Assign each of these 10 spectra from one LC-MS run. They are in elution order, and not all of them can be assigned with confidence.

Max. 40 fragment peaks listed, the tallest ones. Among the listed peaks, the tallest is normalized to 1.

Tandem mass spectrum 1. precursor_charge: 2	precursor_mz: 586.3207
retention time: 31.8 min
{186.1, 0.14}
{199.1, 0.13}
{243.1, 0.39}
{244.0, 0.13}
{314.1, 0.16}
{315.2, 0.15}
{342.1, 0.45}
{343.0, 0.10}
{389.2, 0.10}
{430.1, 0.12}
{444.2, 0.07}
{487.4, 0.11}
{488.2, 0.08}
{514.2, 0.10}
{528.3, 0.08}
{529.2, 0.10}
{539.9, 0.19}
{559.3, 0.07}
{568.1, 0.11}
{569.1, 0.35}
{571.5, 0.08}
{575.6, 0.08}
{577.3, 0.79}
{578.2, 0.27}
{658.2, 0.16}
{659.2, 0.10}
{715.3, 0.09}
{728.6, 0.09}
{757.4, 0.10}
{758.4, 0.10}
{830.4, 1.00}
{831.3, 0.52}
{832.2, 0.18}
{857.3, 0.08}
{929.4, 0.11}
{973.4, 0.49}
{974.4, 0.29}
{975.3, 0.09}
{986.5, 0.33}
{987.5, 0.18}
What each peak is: {"y3 +IEK": 389.2, "y4 +V": 488.2, "y7 +GAV": 715.3, "y8 +N(deam)": 830.4, "y9 +V": 929.4, "y10 +G": 986.5, "y11²⁺ +A": 529.2, "b2 +NA": 186.1, "b3 +G": 243.1, "b4 +V": 342.1, "b6 +N(deam)G": 514.2, "b7-NH3": 568.1, "a4": 314.1, "parent-H2O²⁺": 577.3, "y8 M+1": 831.3, "y10 M+1": 987.5}
Putative peptide: NAGVN(deam)GAVVIEK 98%
Molecular formula: C50H86N14O18
Intensity explained: 56%
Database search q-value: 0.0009
Order taken from the database: A7-V8, I10-K12

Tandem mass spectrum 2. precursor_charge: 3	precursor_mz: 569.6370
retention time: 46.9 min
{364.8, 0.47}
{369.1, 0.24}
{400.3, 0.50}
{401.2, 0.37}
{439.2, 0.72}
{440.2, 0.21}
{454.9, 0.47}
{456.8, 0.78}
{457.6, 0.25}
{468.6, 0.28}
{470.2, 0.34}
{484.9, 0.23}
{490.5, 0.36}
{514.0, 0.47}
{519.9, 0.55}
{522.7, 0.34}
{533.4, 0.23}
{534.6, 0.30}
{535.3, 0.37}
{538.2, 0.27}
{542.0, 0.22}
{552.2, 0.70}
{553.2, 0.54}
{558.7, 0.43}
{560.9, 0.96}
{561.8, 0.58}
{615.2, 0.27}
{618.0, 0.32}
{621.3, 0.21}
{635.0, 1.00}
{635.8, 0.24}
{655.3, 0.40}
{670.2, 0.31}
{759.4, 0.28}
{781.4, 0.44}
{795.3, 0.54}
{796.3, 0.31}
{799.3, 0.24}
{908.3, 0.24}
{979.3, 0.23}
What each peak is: {"y3 +YEK": 439.2, "y4 +I": 552.2, "y6 +NE": 795.3, "y7 +I": 908.3, "y7²⁺": 454.9, "y8 +A": 979.3, "y8²⁺": 490.5, "b6": 615.2, "b7²⁺ +L": 364.8, "b8 +A": 799.3, "b8²⁺": 400.3, "b9²⁺ +I": 456.8, "b10²⁺ +N": 514.0, "b12²⁺ +EI": 635.0, "y3 M+1": 440.2, "y6 M+1": 796.3}
Putative peptide: KSN(deam)GQVLAINEIYEK 90%; or KSNGQ(deam)VLAINEIYEK 5%
Localization is not certain.
Molecular formula: C75H123N19O26
Intensity explained: 46%
Order taken from the database: K1-V6, Y13-K15

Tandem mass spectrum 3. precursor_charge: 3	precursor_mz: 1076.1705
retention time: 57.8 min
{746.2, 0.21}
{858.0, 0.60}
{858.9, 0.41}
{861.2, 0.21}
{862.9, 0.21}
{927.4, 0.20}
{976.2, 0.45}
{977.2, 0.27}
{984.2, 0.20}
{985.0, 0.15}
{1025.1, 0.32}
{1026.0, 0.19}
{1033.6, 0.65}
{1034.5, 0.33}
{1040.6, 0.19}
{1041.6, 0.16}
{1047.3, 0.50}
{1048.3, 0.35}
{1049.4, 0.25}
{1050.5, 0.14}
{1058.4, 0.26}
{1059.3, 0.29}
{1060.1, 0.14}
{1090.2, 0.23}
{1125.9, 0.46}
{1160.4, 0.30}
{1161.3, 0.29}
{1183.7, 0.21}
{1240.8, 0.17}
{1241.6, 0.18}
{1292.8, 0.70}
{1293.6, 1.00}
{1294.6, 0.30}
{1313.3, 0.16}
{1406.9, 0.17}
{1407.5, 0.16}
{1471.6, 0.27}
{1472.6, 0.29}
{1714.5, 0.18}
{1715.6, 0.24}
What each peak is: {"y7": 746.2, "y8 +D": 861.2, "y9 +D": 976.2, "y10 +A": 1047.3, "y11 +L": 1160.4, "y14 +VLV": 1471.6, "y26²⁺": 1406.9, "b17²⁺": 927.4, "b18²⁺ +L": 984.2, "b19²⁺ +V": 1033.6, "b20²⁺ +L": 1090.2, "b21²⁺ +A": 1125.9, "b23²⁺ +DD": 1240.8, "y9 M+1": 977.2, "y10 M+1": 1048.3, "y14 M+1": 1472.6}
Putative peptide: NEAVTSPNQDGHINNYVLVLADDPDSDNAK isolated at M+1 90%
Molecular formula: C135H209N39O53
Intensity explained: 41%
Order taken from the database: N1-V4, T5-Y16, P24-K30

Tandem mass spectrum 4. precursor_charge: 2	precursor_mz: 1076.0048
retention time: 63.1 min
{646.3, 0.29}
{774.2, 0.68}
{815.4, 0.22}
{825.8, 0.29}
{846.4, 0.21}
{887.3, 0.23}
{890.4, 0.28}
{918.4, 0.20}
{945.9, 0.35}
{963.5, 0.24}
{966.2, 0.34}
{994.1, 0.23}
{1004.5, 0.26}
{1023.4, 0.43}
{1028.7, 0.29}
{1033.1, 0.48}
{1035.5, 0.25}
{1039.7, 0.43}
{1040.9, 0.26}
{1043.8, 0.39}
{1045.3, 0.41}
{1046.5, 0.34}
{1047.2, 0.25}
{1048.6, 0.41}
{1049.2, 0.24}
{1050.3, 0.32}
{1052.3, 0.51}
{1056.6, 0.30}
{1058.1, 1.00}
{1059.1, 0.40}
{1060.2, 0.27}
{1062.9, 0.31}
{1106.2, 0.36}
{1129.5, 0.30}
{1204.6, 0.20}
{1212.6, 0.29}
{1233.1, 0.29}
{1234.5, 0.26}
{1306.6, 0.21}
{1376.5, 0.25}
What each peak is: {"y5": 646.3, "y7 +GA": 774.2, "y8 +L": 887.3, "y9 +C(cam)": 1047.2, "b7": 846.4, "b12": 1376.5}
Putative peptide: IISQFQEAADC(cam)LGADC(cam)VPR isolated at M+1 65%

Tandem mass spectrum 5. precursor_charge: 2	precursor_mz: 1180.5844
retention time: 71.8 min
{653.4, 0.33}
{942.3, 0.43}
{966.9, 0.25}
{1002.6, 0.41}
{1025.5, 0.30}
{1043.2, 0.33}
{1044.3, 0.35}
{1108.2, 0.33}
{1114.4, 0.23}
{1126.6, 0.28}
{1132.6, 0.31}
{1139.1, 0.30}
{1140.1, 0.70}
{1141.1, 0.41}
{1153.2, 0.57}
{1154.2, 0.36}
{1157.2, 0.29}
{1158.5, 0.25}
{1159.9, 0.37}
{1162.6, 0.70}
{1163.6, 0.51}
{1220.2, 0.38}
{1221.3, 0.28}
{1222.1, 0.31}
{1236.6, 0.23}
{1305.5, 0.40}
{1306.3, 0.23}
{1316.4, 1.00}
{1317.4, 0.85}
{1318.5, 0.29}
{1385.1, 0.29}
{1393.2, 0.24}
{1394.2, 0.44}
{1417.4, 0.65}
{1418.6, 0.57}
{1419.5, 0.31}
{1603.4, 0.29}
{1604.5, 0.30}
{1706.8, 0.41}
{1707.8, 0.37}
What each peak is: {"y11": 1316.4, "y12 +T": 1417.4, "y13 +W": 1603.4, "b8": 942.3, "b9 +T": 1043.2, "y19-H2O²⁺": 1114.4, "b9-H2O": 1025.5, "y11 M+1": 1317.4, "y12 M+1": 1418.6, "y13 M+1": 1604.5}
Putative peptide: IMAVEVLWTPQNENDTLTER isolated at M+1 55%

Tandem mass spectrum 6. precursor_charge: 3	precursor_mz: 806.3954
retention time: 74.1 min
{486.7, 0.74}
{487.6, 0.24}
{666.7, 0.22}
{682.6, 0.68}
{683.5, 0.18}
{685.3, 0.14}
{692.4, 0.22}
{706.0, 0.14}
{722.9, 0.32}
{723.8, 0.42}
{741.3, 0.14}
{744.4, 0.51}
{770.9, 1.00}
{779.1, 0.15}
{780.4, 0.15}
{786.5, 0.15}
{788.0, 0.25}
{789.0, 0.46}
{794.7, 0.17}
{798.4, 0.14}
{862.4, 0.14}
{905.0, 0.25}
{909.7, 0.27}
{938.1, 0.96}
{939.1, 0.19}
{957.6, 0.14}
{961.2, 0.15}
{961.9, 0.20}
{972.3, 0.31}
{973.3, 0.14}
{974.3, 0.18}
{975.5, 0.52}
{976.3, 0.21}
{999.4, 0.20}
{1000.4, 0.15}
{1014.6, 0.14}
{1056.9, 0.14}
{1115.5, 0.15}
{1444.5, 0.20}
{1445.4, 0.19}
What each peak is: {"y8": 972.3, "y8²⁺": 486.7, "b8": 974.3, "b11²⁺ +PFI": 666.7, "b12 +I": 1444.5, "b12²⁺": 722.9, "y17²⁺ or b17²⁺": 1014.6, "y8 M+1": 973.3, "b12 M+1": 1445.4}
Putative peptide: FLQMSDDHPFIIPEMEPTLR isolated at M+1 30%

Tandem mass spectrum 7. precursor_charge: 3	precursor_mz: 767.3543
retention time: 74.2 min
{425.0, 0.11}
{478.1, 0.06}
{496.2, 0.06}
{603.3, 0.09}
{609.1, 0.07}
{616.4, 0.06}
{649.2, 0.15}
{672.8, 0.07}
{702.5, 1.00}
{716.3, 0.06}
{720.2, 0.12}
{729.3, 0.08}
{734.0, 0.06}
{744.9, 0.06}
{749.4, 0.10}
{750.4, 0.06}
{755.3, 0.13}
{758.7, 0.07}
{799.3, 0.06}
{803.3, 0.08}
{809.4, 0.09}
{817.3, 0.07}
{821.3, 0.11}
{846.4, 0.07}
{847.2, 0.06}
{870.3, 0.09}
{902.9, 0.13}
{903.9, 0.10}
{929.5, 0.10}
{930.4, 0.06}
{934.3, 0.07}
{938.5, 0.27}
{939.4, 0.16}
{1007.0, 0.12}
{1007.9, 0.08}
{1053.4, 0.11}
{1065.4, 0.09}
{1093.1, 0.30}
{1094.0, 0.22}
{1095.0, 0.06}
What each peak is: {"y4": 425.0, "y5 +A": 496.2, "y15²⁺": 799.3, "b15²⁺": 846.4, "b16²⁺ +I": 902.9, "b17²⁺ +A": 938.5, "b18²⁺ +H": 1007.0, "b20²⁺ +DG": 1093.1, "y7-NH3": 720.2, "b17-H2O²⁺": 929.5}
Putative peptide: FHSVTMPN(deam)GMEFALQIAHDGP 60%; or FHSVTMPNGMEFALQ(deam)IAHDGP 10%
Localization is not certain.

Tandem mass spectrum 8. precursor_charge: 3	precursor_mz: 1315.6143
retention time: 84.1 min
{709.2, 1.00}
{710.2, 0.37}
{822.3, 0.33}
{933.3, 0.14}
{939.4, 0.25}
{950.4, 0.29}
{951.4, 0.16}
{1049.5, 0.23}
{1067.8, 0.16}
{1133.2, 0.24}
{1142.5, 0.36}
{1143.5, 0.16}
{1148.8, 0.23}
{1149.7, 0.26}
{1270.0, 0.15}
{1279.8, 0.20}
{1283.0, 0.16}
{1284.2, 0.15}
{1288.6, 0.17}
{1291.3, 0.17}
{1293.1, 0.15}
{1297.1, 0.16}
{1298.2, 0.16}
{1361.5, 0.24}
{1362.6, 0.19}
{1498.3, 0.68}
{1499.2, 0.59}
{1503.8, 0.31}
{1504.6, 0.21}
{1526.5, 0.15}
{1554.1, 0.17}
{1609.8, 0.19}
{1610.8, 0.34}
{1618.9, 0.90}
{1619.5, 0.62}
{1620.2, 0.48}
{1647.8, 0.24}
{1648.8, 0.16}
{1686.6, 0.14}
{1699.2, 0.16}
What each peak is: {"y6": 709.2, "y7 +L": 822.3, "y8 +Q": 950.4, "y9 +V": 1049.5, "y12 +PTN": 1361.5, "y27²⁺": 1503.8, "b9": 939.4, "b14": 1526.5, "b21²⁺": 1142.5, "b28²⁺": 1498.3, "b30²⁺ +QL": 1618.9, "b30-H2O²⁺": 1609.8, "y6 M+1": 710.2, "y8 M+1": 951.4, "y12 M+1": 1362.6}
Putative peptide: MGGTTQYTVNN(deam)QMVNATLMNIADNPTNVQLPGMYNK 15%; or MGGTTQYTVN(deam)NQMVNATLMNIADNPTNVQLPGMYNK 15%; or MGGTTQYTVNNQMVN(deam)ATLMNIADNPTNVQLPGMYNK 5%; or MGGTTQYTVNNQMVNATLMN(deam)IADNPTNVQLPGMYNK 5%
Localization is not certain.

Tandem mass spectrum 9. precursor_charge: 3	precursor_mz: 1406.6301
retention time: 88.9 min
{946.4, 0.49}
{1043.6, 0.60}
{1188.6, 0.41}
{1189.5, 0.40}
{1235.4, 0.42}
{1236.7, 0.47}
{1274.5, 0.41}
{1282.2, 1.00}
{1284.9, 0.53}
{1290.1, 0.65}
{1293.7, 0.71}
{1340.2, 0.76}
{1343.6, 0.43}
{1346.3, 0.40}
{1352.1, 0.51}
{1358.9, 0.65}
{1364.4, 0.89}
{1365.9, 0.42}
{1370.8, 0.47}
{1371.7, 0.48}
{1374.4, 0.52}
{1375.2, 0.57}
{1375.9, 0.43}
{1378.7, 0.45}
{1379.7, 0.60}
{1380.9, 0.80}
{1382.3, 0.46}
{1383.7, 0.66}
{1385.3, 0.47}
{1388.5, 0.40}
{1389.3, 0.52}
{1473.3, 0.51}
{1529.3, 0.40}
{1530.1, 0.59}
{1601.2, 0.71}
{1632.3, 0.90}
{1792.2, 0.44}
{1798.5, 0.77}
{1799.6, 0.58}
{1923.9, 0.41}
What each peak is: {"y8": 946.4, "y14": 1473.3, "y22²⁺": 1236.7, "y23²⁺ +N": 1293.7, "y27²⁺": 1529.3, "y31²⁺": 1798.5, "b11": 1274.5, "b12 +D": 1389.3}
Putative peptide: YGQSSVYFDLNDLENTTGQWDFYGNDGPSPYNPLQSK isolated at M+1 50%

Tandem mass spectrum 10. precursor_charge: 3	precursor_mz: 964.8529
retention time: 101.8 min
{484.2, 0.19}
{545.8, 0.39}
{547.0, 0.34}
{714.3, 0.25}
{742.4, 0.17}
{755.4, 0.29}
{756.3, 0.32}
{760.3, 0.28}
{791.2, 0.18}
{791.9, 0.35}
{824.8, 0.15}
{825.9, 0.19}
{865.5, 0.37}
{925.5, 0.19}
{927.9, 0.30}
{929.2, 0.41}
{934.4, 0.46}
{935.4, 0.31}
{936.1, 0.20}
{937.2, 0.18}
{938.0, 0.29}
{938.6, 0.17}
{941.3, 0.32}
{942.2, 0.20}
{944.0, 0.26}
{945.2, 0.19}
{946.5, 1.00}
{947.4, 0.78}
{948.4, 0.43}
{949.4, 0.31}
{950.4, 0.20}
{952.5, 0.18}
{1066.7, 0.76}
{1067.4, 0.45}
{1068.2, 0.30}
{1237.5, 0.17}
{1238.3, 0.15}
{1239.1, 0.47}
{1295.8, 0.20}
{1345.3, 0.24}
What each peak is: {"y8": 714.3, "y10 +GY": 934.4, "y19²⁺": 952.5, "y21²⁺ +PM": 1066.7, "b7": 760.3, "b7-H2O": 742.4, "y10 M+1": 935.4}
Putative peptide: VITEFGLPMGPFQLQDLAGYGVALAVGK isolated at M+1 60%

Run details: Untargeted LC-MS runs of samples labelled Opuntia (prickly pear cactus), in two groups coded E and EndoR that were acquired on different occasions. enzyme=trypsin. Ion dissociation was performed by CID. Fragment masses are of low resolution, good to about 0.5 m/z.